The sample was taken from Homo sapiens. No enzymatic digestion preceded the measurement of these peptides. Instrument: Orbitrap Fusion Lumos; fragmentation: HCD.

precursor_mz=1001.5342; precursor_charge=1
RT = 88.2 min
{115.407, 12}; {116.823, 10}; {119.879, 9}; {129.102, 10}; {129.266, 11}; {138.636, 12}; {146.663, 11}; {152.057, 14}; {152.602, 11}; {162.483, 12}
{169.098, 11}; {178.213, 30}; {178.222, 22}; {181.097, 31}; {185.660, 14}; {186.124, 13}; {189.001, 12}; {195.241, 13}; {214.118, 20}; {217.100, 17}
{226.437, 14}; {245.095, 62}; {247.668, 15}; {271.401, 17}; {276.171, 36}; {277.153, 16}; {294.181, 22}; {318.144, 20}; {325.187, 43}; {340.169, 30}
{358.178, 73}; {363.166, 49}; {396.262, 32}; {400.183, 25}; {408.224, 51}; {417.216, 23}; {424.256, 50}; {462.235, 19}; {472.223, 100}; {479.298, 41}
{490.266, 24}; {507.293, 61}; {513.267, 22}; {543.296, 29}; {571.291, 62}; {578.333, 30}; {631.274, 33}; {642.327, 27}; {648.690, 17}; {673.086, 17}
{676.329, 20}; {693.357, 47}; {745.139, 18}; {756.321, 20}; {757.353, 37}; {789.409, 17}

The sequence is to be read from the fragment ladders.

The precursor appears at m/z 1001.5342 with charge 1+; its neutral mass is 1000.527 Da.

The b series goes from the N-terminus, and its starting value is a proton (1.007):
b2 245.095: +244.088 = a gap that fits D + E, or M(+15.99) + P (order open)
b3 358.178: +113.083 = L/I
b4 472.223: +114.045 = N
b5 571.291: +99.068 = V
b6 642.327: +71.036 = A
b7 757.353: +115.026 = D
What remains between the final b ion and the whole peptide (MH+, less water)? 226.17 = tentatively L/I + L/I

That gives [244.088 Da]LNVAD[226.17 Da]; these steps do not settle the rest. Any L could be I.

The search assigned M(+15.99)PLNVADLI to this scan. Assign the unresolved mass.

244.088 = M(+15.99)P (calculated 244.088)
226.17 = LI (calculated 226.168)
Total: 1000.526 Da calculated, 1000.527 Da from the precursor.

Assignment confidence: 99%
Fragment annotation:
b2-CH4SO 181.097
a2 217.100
b2 245.095
b3-CH4SO 294.181
PLN internal 325.187
b3 358.178
NVAD internal 400.183
b4-CH4SO 408.224
PLNV internal 424.256
b4 472.223
b5-CH4SO 507.293
a5 543.296
b5 571.291
b6-CH4SO 578.333
b6 642.327
b7-CH4SO 693.357
b7 757.353